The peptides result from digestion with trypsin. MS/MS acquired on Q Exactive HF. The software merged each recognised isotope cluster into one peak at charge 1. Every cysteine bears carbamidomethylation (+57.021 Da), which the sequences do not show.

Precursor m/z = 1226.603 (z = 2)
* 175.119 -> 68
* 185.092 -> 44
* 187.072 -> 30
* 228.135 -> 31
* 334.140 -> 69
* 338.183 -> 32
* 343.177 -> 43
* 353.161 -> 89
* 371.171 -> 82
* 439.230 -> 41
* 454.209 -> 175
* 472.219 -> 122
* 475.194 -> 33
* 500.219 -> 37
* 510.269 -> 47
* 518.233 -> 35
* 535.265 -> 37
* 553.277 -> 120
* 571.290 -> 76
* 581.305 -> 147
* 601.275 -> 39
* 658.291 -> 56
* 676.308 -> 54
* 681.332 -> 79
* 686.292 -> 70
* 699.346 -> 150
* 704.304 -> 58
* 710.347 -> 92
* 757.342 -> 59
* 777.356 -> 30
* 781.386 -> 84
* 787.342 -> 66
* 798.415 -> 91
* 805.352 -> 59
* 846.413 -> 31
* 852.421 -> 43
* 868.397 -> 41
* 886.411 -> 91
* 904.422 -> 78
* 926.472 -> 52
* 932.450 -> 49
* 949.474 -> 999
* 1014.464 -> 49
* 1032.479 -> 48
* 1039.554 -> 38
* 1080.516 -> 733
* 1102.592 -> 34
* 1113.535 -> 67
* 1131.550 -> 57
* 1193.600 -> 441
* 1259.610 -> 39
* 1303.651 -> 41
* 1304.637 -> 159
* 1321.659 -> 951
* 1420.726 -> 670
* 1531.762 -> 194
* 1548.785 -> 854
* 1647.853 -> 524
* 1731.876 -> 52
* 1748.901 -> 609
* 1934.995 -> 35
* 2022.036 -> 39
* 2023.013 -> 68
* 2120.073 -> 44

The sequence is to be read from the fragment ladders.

The 2+ precursor ion, m/z 1226.603, has neutral mass 2451.191 Da.

From the C-terminus, the y series, with water plus one proton (19.018) as its origin:
y1 175.119: +156.101 = R
y2 338.183: +163.064 = Y
y3 439.230: +101.047 = T
y4 510.269: +71.039 = A
y5 581.305: +71.036 = A
y6 710.347: +129.042 = E
y7 781.386: +71.039 = A
y8 852.421: +71.035 = A
y9 949.474: +97.053 = P
y10 1080.516: +131.042 = M
y11 1193.600: +113.084 = L/I
y12 1321.659: +128.059 = Q
y13 1420.726: +99.067 = V
y14 1548.785: +128.059 = Q
y15 1647.853: +99.068 = V
y16 1748.901: +101.048 = T
y17 1934.995: +186.094 = W
Last y -> MH+ (whole peptide): 517.20 = a gap, not read here

The b ladder begins at 1.007 (a proton) and is read from the N-terminus:
b(n) 187.072: +186.065 = a gap, perhaps W, or A + D, or E + G
b(n) 334.140: +147.068 = F
b(n) 704.304: +370.164 = a gap, not read here
b(n) 805.352: +101.048 = T
b(n) 904.422: +99.070 = V
b(n) 1032.479: +128.057 = Q
b(n) 1131.550: +99.071 = V
b(n) 1259.610: +128.060 = Q

Given the precursor mass, the b ion at 334.140 and the y ion at 1934.995 break bonds that are 184.07 apart: a gap, perhaps P + S

Partial sequence: <186.065>F<184.07>WTVQVQLMPAAEAATYR. Mass does not tell L from I, so L stands for either.

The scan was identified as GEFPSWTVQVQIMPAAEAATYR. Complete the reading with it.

186.065 Da is GE, whose residues add up to 186.064.
184.07 Da is PS, whose residues add up to 184.085.
The whole peptide comes to 2451.189 Da, against 2451.191 measured.

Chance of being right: 99%
What each peak is:
175.119,y1
338.183,y2
439.230,y3
510.269,y4
581.305,y5
710.347,y6
781.386,y7
852.421,y8
949.474,y9
1080.516,y10
1193.600,y11
1321.659,y12
1420.726,y13
1548.785,y14
1647.853,y15
1748.901,y16
1934.995,y17
187.072,b2
334.140,b3
704.304,b6
805.352,b7
904.422,b8
1032.479,b9
1131.550,b10
1259.610,b11
932.450,y9-NH3
1303.651,y12-H2O
1304.637,y12-NH3
1531.762,y14-NH3
1731.876,y16-NH3
500.219,b5-H2O
686.292,b6-H2O
787.342,b7-H2O
886.411,b8-H2O
1014.464,b9-H2O
1113.535,b10-H2O
676.308,a6
777.356,a7
185.092,internal-PS
228.135,internal-VQ
353.161,internal-PSW-H2O
371.171,internal-PSW
472.219,internal-PSWT
571.290,internal-PSWTV
699.346,internal-PSWTVQ